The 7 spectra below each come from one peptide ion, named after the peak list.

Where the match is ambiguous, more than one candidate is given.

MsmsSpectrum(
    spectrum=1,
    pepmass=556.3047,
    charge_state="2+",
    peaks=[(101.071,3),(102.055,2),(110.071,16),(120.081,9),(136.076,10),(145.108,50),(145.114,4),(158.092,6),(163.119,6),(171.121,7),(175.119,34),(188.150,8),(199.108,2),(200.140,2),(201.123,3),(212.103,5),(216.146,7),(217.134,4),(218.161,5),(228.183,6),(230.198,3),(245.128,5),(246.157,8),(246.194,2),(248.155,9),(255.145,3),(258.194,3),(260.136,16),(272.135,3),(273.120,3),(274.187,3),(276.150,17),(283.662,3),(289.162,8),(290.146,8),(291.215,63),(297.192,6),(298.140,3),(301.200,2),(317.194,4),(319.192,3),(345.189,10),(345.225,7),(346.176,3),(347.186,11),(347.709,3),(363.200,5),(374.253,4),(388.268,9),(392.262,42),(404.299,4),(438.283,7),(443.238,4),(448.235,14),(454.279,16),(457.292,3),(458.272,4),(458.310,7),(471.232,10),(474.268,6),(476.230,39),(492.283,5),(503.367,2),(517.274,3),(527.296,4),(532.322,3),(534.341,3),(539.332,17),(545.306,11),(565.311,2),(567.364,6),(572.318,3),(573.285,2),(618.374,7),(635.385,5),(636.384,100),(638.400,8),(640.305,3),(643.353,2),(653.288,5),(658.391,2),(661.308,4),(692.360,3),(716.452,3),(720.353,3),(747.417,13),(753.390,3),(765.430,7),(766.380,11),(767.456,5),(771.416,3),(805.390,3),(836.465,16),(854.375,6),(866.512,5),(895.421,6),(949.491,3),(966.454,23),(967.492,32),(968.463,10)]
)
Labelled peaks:
m/z 102.06: Imm-E
m/z 120.08: Imm-F
m/z 145.11: tag ion
m/z 217.13: internal PF-CO
m/z 245.13: internal PF
m/z 248.16: a1
m/z 274.19: y1-NH3
m/z 276.15: b1
m/z 291.22: y1
m/z 298.14: internal AEP
m/z 319.19: a2
m/z 346.18: internal PFT
m/z 347.19: b2
m/z 374.25: y2-H2O
m/z 392.26: y2
m/z 448.24: a3
m/z 476.23: b3
m/z 539.33: y3
m/z 573.29: b4
m/z 618.37: y4-H2O
m/z 636.38: y4
m/z 692.36: a5
m/z 720.35: b5
m/z 747.42: y5-H2O
m/z 765.43: y5
m/z 836.47: y6
Leading candidate: (itraq4)-MAEPFTK(itraq4)
Confidence in the match: 0.99
Other candidates: nothing close
Chemical formula: C45[13C]6H82N10[15N]2O13S | Monoisotopic mass: 1110.5987 Da | Intensity explained: 49% | Species: Mus musculus

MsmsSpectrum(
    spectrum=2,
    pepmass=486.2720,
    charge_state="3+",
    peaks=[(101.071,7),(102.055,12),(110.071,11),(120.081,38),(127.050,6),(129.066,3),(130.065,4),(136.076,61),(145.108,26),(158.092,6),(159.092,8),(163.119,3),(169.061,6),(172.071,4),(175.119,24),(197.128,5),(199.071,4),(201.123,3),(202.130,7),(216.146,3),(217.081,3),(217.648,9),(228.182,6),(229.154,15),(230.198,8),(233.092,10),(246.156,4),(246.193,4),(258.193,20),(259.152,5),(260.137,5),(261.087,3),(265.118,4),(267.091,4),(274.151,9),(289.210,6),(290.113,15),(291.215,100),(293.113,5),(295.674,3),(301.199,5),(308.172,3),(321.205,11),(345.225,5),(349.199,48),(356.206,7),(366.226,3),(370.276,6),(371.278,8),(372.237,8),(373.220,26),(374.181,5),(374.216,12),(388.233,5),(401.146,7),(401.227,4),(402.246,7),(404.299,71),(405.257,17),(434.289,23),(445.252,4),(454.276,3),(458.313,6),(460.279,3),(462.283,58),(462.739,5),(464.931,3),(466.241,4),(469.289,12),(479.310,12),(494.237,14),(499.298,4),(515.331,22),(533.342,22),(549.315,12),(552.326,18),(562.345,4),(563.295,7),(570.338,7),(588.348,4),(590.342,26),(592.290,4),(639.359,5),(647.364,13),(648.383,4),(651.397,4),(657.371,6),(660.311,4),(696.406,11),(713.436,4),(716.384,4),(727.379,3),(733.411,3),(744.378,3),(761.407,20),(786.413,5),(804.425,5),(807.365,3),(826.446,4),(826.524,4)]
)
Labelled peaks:
m/z 101.07: Imm-Q
m/z 102.06: Imm-E
m/z 120.08: Imm-F
m/z 136.08: Imm-Y
m/z 145.11: tag ion
m/z 172.07: internal GN
m/z 202.13: b1
m/z 265.12: internal YE-CO
m/z 291.22: y1
m/z 293.11: internal YE
m/z 321.21: a2
m/z 349.20: b2
m/z 404.30: y2
m/z 434.29: a3
m/z 462.28: b3
m/z 515.33: y3-H2O
m/z 533.34: y3
m/z 562.35: a4
m/z 590.34: b4
m/z 647.36: b5
m/z 696.41: y4
m/z 733.41: a6
m/z 744.38: b6-NH3
m/z 761.41: b6
Leading candidate: (itraq4)-GFIQGNYEIK(itraq4)
Confidence in the match: 0.99
Other candidates: nothing close
Chemical formula: C62[13C]6H105N15[15N]2O18 | Monoisotopic mass: 1455.7965 Da | Intensity explained: 53% | Species: Mus musculus

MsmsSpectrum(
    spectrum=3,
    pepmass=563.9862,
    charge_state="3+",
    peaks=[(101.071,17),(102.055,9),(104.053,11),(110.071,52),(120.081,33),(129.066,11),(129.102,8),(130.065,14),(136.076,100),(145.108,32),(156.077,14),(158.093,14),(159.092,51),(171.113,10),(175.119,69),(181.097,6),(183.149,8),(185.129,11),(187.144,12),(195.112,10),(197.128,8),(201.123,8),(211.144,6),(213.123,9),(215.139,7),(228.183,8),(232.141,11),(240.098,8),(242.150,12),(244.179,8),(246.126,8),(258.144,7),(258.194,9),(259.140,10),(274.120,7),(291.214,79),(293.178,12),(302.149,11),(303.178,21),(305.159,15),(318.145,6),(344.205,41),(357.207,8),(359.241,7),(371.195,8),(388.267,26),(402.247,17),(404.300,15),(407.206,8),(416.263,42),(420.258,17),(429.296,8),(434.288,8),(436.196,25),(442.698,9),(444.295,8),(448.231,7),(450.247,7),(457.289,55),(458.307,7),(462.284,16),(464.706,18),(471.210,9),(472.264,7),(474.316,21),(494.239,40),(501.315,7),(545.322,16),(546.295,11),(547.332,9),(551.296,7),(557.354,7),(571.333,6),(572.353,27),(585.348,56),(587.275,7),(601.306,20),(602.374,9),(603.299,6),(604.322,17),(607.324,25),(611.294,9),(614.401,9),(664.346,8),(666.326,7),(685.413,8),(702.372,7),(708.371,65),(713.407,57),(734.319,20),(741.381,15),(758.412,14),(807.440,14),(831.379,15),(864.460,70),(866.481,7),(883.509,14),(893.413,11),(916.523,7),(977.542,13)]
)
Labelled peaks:
m/z 101.07: Imm-Q
m/z 104.05: Imm-M
m/z 145.11: tag ion
m/z 158.09: y1-NH3
m/z 175.12: y1
m/z 258.14: internal GVT
m/z 259.14: y2-NH3
m/z 344.21: b2
m/z 407.21: y3
m/z 429.30: a3
m/z 457.29: b3
m/z 494.24: y4
m/z 557.35: a4
m/z 585.35: b4
m/z 607.32: y5
m/z 685.41: a5
m/z 708.37: y6
m/z 713.41: b5
m/z 807.44: y7
m/z 864.46: y8
m/z 866.48: b7-NH3
m/z 883.51: b7
m/z 977.54: y9
Leading candidate: (itraq4)-AQLQQLGVTLSMTR
Confidence in the match: 0.99
Other candidates: nothing close
Chemical formula: C69[13C]3H128N21[15N]O22S | Monoisotopic mass: 1688.9365 Da | Intensity explained: 36% | Species: Mus musculus

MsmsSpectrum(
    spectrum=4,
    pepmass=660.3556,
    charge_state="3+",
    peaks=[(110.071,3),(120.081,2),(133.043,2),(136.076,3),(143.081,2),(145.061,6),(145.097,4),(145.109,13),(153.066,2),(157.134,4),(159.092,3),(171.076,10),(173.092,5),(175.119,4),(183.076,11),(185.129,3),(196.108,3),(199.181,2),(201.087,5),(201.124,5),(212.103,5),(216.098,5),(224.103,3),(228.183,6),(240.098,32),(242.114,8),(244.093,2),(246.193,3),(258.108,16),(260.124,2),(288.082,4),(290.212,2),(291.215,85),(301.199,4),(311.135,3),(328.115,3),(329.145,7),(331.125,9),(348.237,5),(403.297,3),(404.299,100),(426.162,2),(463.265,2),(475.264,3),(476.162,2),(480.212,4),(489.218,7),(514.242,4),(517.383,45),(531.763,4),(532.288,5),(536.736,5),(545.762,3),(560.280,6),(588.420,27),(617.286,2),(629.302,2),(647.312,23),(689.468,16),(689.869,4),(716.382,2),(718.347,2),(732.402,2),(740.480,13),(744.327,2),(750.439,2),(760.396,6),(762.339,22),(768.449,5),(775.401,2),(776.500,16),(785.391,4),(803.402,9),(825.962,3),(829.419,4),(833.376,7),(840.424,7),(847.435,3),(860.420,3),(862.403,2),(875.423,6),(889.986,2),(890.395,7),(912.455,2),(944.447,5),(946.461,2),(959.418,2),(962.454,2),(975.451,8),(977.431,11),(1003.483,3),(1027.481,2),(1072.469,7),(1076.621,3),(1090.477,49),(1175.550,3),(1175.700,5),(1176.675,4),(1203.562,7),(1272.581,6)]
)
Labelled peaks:
m/z 145.06: internal SG
m/z 145.11: tag ion
m/z 157.13: internal AI-CO
m/z 173.09: a2
m/z 183.08: b2-H2O
m/z 185.13: internal AI
m/z 201.09: b2
m/z 201.12: internal LS
m/z 216.10: internal SGA
m/z 240.10: b3-H2O
m/z 242.11: internal STA-H2O
m/z 244.09: internal GAD
m/z 258.11: b3
m/z 260.12: internal STA
m/z 288.08: internal GDD
m/z 291.22: y1
m/z 311.14: b4-H2O
m/z 329.15: b4
m/z 331.13: internal SGAD
m/z 404.30: y2
m/z 426.16: b5-H2O
m/z 475.26: internal DSK(itraq4)
m/z 517.38: y3
m/z 532.29: internal DSK(itraq4)G
m/z 536.74: b10-H2O²⁺
m/z 560.28: internal K(itraq4)GDD
m/z 588.42: y4
m/z 689.47: y5
m/z 768.45: y12²⁺
m/z 776.50: y6
m/z 785.39: b7-H2O
m/z 803.40: b7
m/z 825.96: y13²⁺
m/z 860.42: b8
m/z 889.99: y15²⁺
m/z 975.45: b9
m/z 1072.47: b10-H2O
m/z 1090.48: b10
m/z 1203.56: b11
m/z 1272.58: b12-H2O
Leading candidate: (ac)-ASGADSK(itraq4)GDDLSTAILK(itraq4)
Confidence in the match: 0.99
Other candidates: nothing close
Chemical formula: C78[13C]6H143N21[15N]2O31 | Monoisotopic mass: 1978.0462 Da | Intensity explained: 68% | Species: Mus musculus

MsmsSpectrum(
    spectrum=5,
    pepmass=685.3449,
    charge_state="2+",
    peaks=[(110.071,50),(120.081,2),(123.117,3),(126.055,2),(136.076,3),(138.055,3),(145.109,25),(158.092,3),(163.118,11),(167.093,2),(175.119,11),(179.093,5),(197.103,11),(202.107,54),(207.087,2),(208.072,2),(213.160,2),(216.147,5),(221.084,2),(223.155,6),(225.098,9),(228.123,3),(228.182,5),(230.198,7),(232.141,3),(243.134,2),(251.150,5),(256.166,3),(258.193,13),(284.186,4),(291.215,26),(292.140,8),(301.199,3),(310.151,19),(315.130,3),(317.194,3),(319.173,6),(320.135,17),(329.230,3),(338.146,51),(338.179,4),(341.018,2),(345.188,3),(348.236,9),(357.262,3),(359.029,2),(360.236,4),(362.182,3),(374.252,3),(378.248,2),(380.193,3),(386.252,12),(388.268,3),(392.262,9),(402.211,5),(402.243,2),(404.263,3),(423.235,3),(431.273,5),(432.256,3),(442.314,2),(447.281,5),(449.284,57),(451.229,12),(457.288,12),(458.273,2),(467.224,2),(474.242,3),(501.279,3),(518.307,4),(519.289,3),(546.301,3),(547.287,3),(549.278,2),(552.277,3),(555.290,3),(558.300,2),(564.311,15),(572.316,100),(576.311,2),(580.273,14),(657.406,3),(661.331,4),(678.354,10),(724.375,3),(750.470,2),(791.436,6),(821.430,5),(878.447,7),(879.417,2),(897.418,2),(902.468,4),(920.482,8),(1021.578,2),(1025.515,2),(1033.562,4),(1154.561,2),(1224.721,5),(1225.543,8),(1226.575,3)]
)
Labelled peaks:
m/z 120.08: Imm-F
m/z 145.11: tag ion
m/z 158.09: y1-NH3
m/z 175.12: y1
m/z 216.15: b1
m/z 317.19: a2
m/z 319.17: y3
m/z 345.19: b2
m/z 402.21: y9-H2O²⁺
m/z 474.24: b3-H2O
m/z 549.28: b4
m/z 724.38: y8
m/z 821.43: y9
m/z 878.45: y10
m/z 1025.52: y11
m/z 1154.56: y12
Leading candidate: (itraq4)-AEFGPPGPGPGSR
Confidence in the match: 0.90
Other candidates: nothing close
Chemical formula: C58[13C]3H92N17[15N]O18 | Monoisotopic mass: 1368.6908 Da | Intensity explained: 11% | Species: Mus musculus

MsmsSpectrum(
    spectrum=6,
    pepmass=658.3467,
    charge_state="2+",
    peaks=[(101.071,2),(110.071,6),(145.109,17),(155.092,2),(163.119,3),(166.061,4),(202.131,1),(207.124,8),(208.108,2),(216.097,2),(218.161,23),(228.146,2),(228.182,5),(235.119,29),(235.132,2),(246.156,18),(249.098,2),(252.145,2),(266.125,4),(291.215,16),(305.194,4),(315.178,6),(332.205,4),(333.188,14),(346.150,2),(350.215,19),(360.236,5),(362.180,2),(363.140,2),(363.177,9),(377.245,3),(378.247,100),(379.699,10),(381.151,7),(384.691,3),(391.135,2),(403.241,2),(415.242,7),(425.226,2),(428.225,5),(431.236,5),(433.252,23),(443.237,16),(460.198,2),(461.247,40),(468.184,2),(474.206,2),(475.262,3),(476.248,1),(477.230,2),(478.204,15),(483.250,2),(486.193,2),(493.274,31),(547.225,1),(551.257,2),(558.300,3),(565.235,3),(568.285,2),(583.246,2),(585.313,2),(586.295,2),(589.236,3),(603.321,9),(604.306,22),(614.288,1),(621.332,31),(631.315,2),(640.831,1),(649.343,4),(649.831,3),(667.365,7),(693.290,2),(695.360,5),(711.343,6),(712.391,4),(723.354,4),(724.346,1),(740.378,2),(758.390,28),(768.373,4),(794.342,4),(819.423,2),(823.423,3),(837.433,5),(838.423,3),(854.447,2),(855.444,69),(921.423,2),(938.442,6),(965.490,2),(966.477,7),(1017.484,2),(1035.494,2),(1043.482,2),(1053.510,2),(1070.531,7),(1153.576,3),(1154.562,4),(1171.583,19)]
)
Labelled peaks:
m/z 101.07: Imm-Q
m/z 110.07: Imm-H
m/z 145.11: tag ion
m/z 207.12: internal PH-CO
m/z 216.10: internal SQ
m/z 218.16: a1
m/z 235.12: internal PH
m/z 246.16: b1
m/z 266.13: internal HQ
m/z 291.22: y1
m/z 305.19: a2
m/z 315.18: b2-H2O
m/z 333.19: b2
m/z 360.24: y2-H2O
m/z 363.18: internal QPH
m/z 378.25: y2
m/z 379.70: y5²⁺
m/z 381.15: internal HQD
m/z 428.23: y6²⁺
m/z 433.25: a3
m/z 443.24: b3-H2O
m/z 461.25: b3
m/z 468.18: internal HQDS
m/z 475.26: y3-H2O
m/z 476.25: y3-NH3
m/z 478.20: internal PHQD
m/z 483.25: y7-H2O²⁺
m/z 493.27: y3
m/z 558.30: b4
m/z 565.24: internal PHQDS
m/z 603.32: y4-H2O
m/z 604.31: y4-NH3
m/z 621.33: y4
m/z 649.34: prec-H2O²⁺
m/z 649.83: prec-NH3²⁺
m/z 667.37: a5
m/z 695.36: b5
m/z 740.38: y5-H2O
m/z 758.39: y5
m/z 823.42: b6
m/z 837.43: y6-H2O
m/z 838.42: y6-NH3
m/z 855.44: y6
m/z 921.42: b7-NH3
m/z 938.44: b7
m/z 965.49: y7-H2O
m/z 966.48: y7-NH3
m/z 1053.51: y8-NH3
m/z 1070.53: y8
Leading candidate: (itraq4)-TSQPHQDSK(itraq4)
Confidence in the match: 0.99
Other candidates: nothing close
Chemical formula: C49[13C]6H90N16[15N]2O19 | Monoisotopic mass: 1314.6772 Da | Intensity explained: 80% | Species: Mus musculus

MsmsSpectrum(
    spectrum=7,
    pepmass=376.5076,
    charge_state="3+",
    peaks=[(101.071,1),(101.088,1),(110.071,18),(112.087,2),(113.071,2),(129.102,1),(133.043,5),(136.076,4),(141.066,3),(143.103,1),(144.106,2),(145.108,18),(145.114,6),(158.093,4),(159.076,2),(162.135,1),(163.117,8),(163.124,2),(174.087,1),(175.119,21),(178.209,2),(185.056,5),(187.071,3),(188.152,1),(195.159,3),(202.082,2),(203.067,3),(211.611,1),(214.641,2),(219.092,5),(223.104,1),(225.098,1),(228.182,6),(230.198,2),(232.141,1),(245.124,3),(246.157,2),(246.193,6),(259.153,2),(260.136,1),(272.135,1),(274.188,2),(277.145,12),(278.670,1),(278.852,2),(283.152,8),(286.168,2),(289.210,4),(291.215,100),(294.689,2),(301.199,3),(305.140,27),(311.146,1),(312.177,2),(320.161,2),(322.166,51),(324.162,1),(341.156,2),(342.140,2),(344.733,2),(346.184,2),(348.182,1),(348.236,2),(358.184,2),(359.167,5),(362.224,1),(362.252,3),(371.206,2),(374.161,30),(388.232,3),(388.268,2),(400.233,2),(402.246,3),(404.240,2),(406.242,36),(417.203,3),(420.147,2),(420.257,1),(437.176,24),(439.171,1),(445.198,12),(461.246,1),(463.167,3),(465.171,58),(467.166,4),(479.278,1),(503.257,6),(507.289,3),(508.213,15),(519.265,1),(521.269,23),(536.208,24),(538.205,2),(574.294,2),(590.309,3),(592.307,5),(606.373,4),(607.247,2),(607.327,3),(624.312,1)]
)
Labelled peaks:
m/z 133.04: Imm-C(cam)
m/z 145.11: tag ion
m/z 159.08: internal AD-CO
m/z 187.07: internal AD
m/z 274.19: y1-NH3
m/z 277.15: a1
m/z 291.22: y1
m/z 305.14: b1
m/z 388.23: y2-H2O
m/z 406.24: y2
m/z 437.18: a2
m/z 465.17: b2
m/z 503.26: y3-H2O
m/z 508.21: a3
m/z 521.27: y3
m/z 536.21: b3
m/z 574.29: y4-H2O
m/z 592.31: y4
m/z 607.25: b4
Leading candidate: (itraq4)-C(cam)C(cam)AADDK(itraq4)
Confidence in the match: 0.99
Other candidates: nothing close
Chemical formula: C38[13C]6H74N12[15N]2O16S2 | Monoisotopic mass: 1126.4991 Da | Intensity explained: 54% | Species: Bos taurus

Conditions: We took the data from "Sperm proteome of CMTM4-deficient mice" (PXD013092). Organism(s): Mus musculus. Sample conditions: material: sperm; itraq mix: Cmtm4 knockout and wild type. The proteins had been digested by trypsin. Data were collected on Q Exactive.